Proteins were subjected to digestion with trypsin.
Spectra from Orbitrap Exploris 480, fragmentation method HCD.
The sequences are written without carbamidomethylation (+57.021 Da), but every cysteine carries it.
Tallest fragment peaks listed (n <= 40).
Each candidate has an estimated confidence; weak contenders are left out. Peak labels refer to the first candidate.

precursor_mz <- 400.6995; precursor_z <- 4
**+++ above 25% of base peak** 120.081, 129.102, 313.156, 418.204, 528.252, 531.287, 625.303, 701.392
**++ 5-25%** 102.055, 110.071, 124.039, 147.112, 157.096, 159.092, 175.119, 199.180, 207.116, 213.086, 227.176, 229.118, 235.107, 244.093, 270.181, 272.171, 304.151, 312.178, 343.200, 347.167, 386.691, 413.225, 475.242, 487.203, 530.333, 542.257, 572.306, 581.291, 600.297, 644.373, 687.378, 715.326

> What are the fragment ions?
102.06 = imm(E); 110.07 = imm(H); 120.08 = imm(F); 175.12 = y1; 207.12 = y3 2+; 213.09 = int PD; 229.12 = b2; 244.09 = int NE; 304.15 = y5-H2O 2+; 312.18 = y2; 313.16 = y5 2+; 386.69 = y6 2+; 413.23 = y3; 528.25 = y4; 572.31 = a5; 600.30 = b5; 625.30 = y5

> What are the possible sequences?
IDKNEIDFPDTHR 0.99

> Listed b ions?
b2 and b5.

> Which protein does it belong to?
HYDIN/VesB/CFA65-like Ig-like domain-containing protein (BILFYP9_03264, A0A6N2WAF2, Bacteroides intestinalis), residues 140 to 152 (other genes whose proteins hold it: 7).

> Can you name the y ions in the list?
y1, y2, y3, y4, y5 and y6.

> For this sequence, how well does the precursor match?
The theoretical value, m/z 400.6995, yields a relative error of 0.0 ppm.